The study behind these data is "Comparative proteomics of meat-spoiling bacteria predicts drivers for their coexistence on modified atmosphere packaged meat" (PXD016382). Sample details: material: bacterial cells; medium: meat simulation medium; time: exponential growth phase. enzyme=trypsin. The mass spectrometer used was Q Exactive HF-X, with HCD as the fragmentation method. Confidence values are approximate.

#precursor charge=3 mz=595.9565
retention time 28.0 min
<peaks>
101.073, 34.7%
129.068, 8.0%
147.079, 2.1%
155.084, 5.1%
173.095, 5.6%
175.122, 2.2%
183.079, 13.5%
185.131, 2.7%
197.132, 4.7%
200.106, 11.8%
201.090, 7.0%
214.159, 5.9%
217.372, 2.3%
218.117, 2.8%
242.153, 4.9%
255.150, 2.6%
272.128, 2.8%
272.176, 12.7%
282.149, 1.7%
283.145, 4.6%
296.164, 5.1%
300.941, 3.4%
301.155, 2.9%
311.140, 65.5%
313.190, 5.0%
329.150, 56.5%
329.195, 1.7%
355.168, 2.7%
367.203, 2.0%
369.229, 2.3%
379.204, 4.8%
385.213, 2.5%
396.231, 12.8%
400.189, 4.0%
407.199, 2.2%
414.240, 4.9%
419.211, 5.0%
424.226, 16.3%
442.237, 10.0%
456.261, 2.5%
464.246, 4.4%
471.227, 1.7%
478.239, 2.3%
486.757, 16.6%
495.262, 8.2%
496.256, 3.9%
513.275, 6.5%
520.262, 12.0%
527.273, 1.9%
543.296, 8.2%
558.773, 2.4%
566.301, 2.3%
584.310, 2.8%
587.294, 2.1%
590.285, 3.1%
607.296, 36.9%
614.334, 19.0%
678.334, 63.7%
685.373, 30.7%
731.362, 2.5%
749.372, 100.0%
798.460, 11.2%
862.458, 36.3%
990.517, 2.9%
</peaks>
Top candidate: not identified
Measured neutral mass: 1784.848 Da